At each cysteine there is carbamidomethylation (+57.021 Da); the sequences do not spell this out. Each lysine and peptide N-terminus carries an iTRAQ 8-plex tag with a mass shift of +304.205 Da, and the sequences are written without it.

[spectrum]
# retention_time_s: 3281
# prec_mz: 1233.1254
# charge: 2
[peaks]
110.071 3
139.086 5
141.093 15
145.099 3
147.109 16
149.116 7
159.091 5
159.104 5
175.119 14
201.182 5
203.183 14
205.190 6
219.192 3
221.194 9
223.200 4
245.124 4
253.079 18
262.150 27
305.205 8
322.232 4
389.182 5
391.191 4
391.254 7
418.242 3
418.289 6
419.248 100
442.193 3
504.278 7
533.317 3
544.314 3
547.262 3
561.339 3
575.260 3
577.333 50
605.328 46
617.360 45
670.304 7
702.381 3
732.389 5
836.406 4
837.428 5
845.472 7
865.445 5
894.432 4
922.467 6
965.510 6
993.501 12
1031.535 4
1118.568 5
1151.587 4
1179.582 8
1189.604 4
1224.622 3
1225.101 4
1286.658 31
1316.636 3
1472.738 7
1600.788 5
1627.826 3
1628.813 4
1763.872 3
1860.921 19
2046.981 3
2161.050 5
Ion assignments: 175.119 [y1 +R]; 262.150 [y2 +S]; 391.191 [y3 +E]; 504.278 [y4 +L]; 617.360 [y5 +I]; 732.389 [y6 +D]; 845.472 [y7 +I]; 1031.535 [y9 +GE]; 1118.568 [y10 +S]; 1189.604 [y11 +A]; 1286.658 [y12 +P]; 1472.738 [y13 +W]; 1600.788 [y15 +GA]; 1763.872 [y16 +Y]; 1860.921 [y17 +P]; 2046.981 [y18 +W]; 419.248 [b1 +N]; 605.328 [b2 +W]; 702.381 [b3 +P]; 865.445 [b4 +Y]; 922.467 [b5 +G]; 993.501 [b6 +A]; 1179.582 [b7 +W]; 245.124 [y2-NH3]; 391.254 [a1]; 577.333 [a2]; 965.510 [a6]; 1151.587 [a7]; 1224.622 [precursor-NH3++]; 389.182 [PYGA internal]; 442.193 [PASGE internal]; 575.260 [PYGAW internal]; 159.091 [imm. W]
Peptide: NWPYGAWPASGEIDILESR - 0.99
Elemental formula: C106[13C]7H165N28[15N]O33
Calculated monoisotopic mass: 2464.2330 Da
Matched intensity: 71%
Cleavages seen: 17 of 18
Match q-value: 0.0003

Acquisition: The sample under study is from Penaeus vannamei. Sample details: material: hepatopancreas; treatment: white spot syndrome virus infection; time: 12 h post infection. enzyme=trypsin. Acquired on Q Exactive HF.